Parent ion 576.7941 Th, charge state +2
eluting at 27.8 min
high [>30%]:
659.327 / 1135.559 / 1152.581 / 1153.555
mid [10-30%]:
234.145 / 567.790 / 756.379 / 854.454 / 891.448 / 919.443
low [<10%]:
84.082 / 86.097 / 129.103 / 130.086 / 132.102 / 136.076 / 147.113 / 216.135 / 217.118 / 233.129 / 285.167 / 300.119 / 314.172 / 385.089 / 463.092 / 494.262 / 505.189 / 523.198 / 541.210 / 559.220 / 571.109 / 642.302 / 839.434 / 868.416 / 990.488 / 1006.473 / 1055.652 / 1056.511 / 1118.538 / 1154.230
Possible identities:
* QRYPNPYSK	confident, 99%
Modified residues: none; Theoretical neutral mass: 1151.5724 Da; Precursor mass error: +1.1 ppm; Share of listed intensity explained: 64%; Protein match: PRELI domain-containing protein 1, mitochondrial (PRELID1, Q9Y255); Position in protein: 24-32; Organism: Homo sapiens; Observed mass: 1151.574 Da
Fragment assignments:
147.113: y1
234.145: y2
494.262: y4
868.416: y7
285.167: b2
659.327: b5
756.379: b6
919.443: b7
1006.473: b8
129.103: y1-H2O
130.086: y1-NH3
216.135: y2-H2O
217.118: y2-NH3
642.302: b5-NH3
891.448: a7
567.790: parent-H2O 2+
1152.581: parent
84.082: K-NH3 immonium
136.076: Y immonium

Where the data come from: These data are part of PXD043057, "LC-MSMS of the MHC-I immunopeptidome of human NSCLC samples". The origin of the sample is Homo sapiens. Recorded for this sample: material: lung tumor tissue; clinical group: non-small cell lung carcinoma; extract: MHC class I immunoprecipitation (W6/32), eluted peptides. No digest: the peptides were measured without adding a protease. Spectra from orbitrap.